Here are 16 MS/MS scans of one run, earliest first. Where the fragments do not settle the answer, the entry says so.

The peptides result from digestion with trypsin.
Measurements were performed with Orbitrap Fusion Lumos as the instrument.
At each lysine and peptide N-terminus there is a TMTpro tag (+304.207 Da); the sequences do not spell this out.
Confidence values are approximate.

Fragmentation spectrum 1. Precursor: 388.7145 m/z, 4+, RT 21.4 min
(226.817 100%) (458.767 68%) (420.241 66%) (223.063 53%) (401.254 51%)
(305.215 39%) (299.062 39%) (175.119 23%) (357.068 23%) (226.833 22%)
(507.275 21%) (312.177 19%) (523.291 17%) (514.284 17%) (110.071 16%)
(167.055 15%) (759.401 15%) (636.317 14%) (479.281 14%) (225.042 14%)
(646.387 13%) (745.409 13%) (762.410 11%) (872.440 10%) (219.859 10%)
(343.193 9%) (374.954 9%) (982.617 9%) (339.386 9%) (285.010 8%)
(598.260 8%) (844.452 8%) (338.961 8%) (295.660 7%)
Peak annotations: y1 175.119, y2 312.177, y4^2 401.254, y5^2 458.767, y6^2 523.291, b1 420.241, b2 507.275, b3 636.317, y6-18^2 514.284, a2 479.281, imm H 110.071, intact tag 305.215
Sequences that fit:
1) DSEDGKHR	highly likely, 95%
Precursor error: -0.6 ppm; Matched intensity: 47%

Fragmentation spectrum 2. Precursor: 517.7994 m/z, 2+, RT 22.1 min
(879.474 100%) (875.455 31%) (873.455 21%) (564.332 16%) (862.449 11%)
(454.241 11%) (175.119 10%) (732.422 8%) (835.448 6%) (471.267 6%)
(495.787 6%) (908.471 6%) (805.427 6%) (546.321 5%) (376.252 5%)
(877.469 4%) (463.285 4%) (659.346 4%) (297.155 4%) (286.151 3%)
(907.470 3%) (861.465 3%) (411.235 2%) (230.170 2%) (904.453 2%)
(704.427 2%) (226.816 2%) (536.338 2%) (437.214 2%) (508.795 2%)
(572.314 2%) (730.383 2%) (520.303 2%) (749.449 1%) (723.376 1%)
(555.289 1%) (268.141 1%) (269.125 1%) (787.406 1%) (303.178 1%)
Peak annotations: y1 175.119, y2 303.178, y4 471.267, y5 572.314, y6 659.346, b1 376.252, b2 463.285, b3 564.332, b5 732.422, y2-17 286.151, y4-17 454.241, y5-17 555.289, b3-18 546.321, a3 536.338, a5 704.427, prec-18^2 508.795, int. PAQ 297.155
Sequences that fit:
1) ASTPAQR	more likely than not, 80%

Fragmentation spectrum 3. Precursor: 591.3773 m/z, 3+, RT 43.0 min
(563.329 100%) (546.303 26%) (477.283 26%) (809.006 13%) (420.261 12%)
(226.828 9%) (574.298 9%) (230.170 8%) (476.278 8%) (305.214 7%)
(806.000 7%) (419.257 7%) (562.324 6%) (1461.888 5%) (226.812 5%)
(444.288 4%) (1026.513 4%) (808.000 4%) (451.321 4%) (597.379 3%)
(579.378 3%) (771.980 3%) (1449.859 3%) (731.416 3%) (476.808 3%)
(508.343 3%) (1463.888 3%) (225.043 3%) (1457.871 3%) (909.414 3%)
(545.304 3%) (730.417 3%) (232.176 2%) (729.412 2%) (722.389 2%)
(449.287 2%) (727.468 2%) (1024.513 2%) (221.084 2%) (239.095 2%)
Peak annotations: y1 451.321, y2 508.343, y3 579.378, b3^2 476.808, b5^2 597.379, intact tag 305.214
Sequences that fit:
1) KTNLQAGK	more likely than not, 65%

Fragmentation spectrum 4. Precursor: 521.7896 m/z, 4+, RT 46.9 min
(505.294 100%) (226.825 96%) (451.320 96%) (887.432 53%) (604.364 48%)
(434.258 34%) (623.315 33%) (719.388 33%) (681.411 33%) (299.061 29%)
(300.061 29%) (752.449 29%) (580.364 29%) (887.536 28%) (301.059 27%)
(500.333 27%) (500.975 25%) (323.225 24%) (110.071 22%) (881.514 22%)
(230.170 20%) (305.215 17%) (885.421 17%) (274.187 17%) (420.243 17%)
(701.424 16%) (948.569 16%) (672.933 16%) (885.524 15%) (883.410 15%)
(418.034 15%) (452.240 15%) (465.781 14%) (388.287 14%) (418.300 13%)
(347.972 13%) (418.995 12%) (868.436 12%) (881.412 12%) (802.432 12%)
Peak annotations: y1 451.320, y2 580.364, y3 681.411, y4 752.449, y6 948.569, b1 434.258, b2 505.294, b3 604.364, b4 719.388, y6-18^2 465.781, b5-18 802.432, intact tag 305.215
Sequences that fit:
1) EAVDTTSQPVATEK	almost certain, 99%
Precursor error: -0.1 ppm; Matched intensity: 41%

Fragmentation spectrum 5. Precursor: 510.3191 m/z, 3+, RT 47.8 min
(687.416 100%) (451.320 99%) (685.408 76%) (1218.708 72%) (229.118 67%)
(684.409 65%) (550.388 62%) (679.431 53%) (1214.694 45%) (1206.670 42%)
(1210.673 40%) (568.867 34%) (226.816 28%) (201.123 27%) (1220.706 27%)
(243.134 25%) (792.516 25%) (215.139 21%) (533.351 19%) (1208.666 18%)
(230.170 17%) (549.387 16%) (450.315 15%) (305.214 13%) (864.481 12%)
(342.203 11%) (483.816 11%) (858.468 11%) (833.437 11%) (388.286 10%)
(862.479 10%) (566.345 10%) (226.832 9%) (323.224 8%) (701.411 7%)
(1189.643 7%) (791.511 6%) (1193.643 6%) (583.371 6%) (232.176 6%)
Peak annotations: b4^2 483.816, b5^2 533.351, b6^2 568.867, intact tag 305.214
Sequences that fit:
1) GKATVAFAR	less likely, 25%

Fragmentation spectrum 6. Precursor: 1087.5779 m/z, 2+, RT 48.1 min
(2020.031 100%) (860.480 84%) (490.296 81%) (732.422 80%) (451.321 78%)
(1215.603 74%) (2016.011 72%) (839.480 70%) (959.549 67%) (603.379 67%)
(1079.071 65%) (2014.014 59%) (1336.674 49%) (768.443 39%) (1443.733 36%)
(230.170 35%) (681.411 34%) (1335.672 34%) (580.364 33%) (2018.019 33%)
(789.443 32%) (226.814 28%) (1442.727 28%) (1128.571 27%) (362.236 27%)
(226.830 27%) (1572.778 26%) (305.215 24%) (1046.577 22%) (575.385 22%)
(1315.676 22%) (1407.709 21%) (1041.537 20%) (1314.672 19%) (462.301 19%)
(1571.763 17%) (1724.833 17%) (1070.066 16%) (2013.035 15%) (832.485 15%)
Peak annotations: y1 451.321, y2 580.364, y3 681.411, y4 768.443, y5 839.480, y7 1041.537, y8 1128.571, y9 1215.603, y10 1314.672, y12 1442.727, y13 1571.763, b1 362.236, b2 490.296, b3 603.379, b4 732.422, b5 789.443, b6 860.480, b7 959.549, b8 1046.577, b11 1335.672, a2 462.301, a3 575.385, a6 832.485, prec-17^2 1079.071, intact tag 305.215, y10 isotope 1315.676, b11 isotope 1336.674, y12 isotope 1443.733, y13 isotope 1572.778
Sequences that fit:
1) GQIEGAVSSSDASTEK	almost certain, 99%
Precursor error: +2.4 ppm; Matched intensity: 74%

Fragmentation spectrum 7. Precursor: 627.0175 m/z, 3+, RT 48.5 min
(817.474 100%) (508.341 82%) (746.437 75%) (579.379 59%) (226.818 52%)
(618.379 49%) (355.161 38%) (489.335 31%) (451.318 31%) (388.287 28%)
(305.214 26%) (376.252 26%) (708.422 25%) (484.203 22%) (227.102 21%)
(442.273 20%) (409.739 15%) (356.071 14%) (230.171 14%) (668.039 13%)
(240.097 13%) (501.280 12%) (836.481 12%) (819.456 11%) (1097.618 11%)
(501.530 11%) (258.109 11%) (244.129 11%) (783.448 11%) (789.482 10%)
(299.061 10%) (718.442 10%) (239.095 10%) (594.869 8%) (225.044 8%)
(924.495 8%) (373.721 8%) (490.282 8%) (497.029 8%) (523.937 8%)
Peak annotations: y1 451.318, y2 508.341, y3 579.379, y4 708.422, y5 836.481, b1 376.252, b2 489.335, b3 618.379, b4 746.437, b5 817.474, y5-17 819.456, y5-18^2 409.739, a4 718.442, a5 789.482, int. PE 227.102, int. EQ-18 240.097, int. EQ 258.109, int. PEQ 355.161, int. PEQE 484.203, intact tag 305.214
Sequences that fit:
1) ALEQAPEQEAGK	almost certain, 99%
Precursor error: -2.0 ppm; Matched intensity: 71%

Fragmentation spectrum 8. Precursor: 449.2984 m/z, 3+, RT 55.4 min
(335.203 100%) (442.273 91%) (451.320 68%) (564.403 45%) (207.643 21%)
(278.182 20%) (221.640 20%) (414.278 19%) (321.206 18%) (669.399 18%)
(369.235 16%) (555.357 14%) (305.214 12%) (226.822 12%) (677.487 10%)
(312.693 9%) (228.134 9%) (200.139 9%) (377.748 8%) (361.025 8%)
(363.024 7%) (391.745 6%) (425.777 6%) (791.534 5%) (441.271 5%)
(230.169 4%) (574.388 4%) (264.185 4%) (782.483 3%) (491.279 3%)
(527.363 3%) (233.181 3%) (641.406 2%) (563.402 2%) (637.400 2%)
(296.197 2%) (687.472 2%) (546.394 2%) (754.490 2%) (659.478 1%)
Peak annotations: y1 451.320, y2 564.403, y3 677.487, b4 669.399, b4^2 335.203, b5 782.483, b5^2 391.745, y2-18 546.394, y3-18 659.478, a4 641.406, a5 754.490, intact tag 305.214
Sequences that fit:
1) GHIGLLK	less likely, 20%
2) HGIGLLK	less likely, 10%

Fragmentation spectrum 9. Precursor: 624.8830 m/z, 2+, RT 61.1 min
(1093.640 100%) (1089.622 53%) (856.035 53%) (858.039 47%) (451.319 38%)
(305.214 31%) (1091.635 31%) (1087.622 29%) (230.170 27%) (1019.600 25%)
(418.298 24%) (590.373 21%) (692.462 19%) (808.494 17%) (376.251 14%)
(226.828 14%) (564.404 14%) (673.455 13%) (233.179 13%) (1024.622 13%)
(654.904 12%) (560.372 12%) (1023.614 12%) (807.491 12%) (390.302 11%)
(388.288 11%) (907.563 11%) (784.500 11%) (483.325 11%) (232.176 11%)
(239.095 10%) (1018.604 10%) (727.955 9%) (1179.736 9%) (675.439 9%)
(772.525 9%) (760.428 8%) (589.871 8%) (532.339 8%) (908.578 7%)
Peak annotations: y8 760.428, b1 376.251, b3 560.372, b4 673.455, b5 772.525, intact tag 305.214
Sequences that fit:
1) AIALVTGGSR	highly likely, 85%
Precursor error: -0.6 ppm; Matched intensity: 11%

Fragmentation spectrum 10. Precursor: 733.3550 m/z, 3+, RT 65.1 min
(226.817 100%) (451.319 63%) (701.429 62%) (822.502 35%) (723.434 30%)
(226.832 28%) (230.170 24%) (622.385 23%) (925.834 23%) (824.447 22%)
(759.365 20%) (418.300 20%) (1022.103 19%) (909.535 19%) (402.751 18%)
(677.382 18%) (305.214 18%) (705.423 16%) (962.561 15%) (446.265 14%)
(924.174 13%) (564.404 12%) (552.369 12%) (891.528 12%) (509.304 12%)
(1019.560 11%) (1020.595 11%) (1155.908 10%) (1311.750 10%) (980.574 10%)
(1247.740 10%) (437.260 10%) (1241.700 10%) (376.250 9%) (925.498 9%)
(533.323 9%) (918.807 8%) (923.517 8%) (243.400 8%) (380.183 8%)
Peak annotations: y7 759.365, y7^2 380.183, b2 533.323, b4 677.382, b5 824.447, b6 923.517, intact tag 305.214
Sequences that fit:
1) DLSGFVDGTENPAGEETR	more likely than not, 80%

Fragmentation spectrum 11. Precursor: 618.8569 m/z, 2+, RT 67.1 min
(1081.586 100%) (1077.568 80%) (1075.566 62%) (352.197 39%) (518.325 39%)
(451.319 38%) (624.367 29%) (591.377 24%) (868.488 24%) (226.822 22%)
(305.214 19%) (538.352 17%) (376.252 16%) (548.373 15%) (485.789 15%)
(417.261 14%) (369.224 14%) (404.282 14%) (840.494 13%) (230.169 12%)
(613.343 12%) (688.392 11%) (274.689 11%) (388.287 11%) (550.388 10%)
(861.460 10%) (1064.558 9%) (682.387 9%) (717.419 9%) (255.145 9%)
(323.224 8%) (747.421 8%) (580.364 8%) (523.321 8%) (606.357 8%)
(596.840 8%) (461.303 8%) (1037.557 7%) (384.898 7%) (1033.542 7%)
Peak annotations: y3 369.224, y5 613.343, y7 861.460, b1 376.252, b2 523.321, b3 624.367, b5 868.488, y2-17 255.145, y3-17 352.197, b3-18 606.357, a5 840.494, intact tag 305.214
Sequences that fit:
1) AFTPFPPR	almost certain, 98%
Precursor error: +0.4 ppm; Matched intensity: 25%

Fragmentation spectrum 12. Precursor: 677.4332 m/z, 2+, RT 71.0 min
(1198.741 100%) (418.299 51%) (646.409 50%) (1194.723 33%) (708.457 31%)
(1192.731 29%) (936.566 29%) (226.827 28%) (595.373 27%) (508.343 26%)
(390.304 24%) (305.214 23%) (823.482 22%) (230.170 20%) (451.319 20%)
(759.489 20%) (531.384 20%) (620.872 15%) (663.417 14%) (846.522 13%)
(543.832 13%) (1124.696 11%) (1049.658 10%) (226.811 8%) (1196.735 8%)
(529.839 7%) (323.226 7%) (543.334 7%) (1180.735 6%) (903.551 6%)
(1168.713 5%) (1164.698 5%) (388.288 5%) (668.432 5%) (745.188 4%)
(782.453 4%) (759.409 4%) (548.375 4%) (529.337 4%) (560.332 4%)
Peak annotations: y1 451.319, y2 508.343, y3 595.373, y4 708.457, y5 823.482, y6 936.566, b1 418.299, b2 531.384, b3 646.409, b4 759.489, b5 846.522, b6 903.551, a1 390.304, prec-18^2 668.432, intact tag 305.214
Sequences that fit:
1) IIDLSGK	highly likely, 85%
2) LIDLSGK	less likely, 5%
Precursor error: -0.4 ppm; Matched intensity: 51%

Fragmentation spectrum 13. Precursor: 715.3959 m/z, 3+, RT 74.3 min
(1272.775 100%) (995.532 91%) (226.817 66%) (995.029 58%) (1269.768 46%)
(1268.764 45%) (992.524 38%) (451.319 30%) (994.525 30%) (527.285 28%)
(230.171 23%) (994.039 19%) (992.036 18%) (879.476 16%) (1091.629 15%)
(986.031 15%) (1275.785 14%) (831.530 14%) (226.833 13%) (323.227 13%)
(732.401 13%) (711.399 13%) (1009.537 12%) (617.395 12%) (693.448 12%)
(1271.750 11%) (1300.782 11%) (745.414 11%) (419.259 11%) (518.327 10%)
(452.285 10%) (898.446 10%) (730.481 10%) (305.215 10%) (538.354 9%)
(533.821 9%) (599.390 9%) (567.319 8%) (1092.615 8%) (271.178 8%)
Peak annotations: y7 732.401, y8 879.476, y10 1091.629, b1 452.285, b4 711.399, b7^2 527.285, y2-17 271.178, intact tag 305.215
Sequences that fit:
1) FTASRADLVFGSNSVLR	more likely than not, 80%

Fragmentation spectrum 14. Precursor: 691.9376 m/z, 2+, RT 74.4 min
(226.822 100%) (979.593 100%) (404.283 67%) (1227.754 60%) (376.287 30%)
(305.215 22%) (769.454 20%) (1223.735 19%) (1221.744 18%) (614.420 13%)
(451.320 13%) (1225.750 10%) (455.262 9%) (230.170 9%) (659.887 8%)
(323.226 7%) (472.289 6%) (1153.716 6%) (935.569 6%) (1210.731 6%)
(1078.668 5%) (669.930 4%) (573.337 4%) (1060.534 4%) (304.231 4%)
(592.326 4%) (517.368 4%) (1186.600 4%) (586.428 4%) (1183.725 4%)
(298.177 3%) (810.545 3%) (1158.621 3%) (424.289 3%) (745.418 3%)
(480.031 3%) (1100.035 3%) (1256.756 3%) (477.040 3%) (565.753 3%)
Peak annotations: y4 472.289, y5 573.337, y7 769.454, y9 979.593, b1 404.283, b3 614.420, b5 810.545, y4-17 455.262, a1 376.287, a3 586.428, int. PVT 298.177, intact tag 305.215
Sequences that fit:
1) VPLPVTPSLR	about even, 60%

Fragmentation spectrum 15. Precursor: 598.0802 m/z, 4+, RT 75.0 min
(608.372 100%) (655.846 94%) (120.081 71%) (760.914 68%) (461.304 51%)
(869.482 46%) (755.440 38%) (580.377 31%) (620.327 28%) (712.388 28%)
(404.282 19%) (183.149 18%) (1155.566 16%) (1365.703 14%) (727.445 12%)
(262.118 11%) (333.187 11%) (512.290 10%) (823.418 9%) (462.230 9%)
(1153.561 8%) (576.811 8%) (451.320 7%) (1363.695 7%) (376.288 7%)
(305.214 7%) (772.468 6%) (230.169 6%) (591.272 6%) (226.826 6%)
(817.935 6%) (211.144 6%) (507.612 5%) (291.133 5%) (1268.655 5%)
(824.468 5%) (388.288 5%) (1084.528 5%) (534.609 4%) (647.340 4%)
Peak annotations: y3 333.187, y4 462.230, y5 591.272, y6^2 512.290, y7^2 576.811, y8^2 620.327, y9^2 655.846, y10^2 712.388, y11^2 760.914, y11^3 507.612, y12^2 817.935, b1 404.282, b2 461.304, b3 608.372, b4 755.440, b5 869.482, a1 376.288, a3 580.377, a4 727.445, int. PI-28 183.149, int. PI 211.144, int. FN 262.118, imm F 120.081, intact tag 305.214
Sequences that fit:
1) VGFFNPIASEKEEGTR	almost certain, 99%
Precursor error: -0.7 ppm; Matched intensity: 86%

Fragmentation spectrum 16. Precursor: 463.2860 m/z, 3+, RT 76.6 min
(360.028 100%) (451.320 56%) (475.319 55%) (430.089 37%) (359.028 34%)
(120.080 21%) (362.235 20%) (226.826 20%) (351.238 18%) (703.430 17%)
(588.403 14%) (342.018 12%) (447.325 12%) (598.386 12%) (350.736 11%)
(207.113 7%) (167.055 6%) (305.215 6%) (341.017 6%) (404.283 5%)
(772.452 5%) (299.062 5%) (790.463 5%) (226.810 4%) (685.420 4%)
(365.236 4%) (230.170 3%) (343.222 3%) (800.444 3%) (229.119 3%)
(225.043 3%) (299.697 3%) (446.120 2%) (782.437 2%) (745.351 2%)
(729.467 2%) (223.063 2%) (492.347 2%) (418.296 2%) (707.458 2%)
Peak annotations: y1 451.320, y2 598.386, y2^2 299.697, y3 685.420, y4 800.444, b1 362.235, b2 475.319, b3 588.403, b4 703.430, b5 790.463, y4-18 782.437, b5-18 772.452, a2 447.325, int. LD 229.119, imm F 120.080, intact tag 305.215
Sequences that fit:
1) GILDSFK	almost certain, 99%
Precursor error: -0.5 ppm; Matched intensity: 45%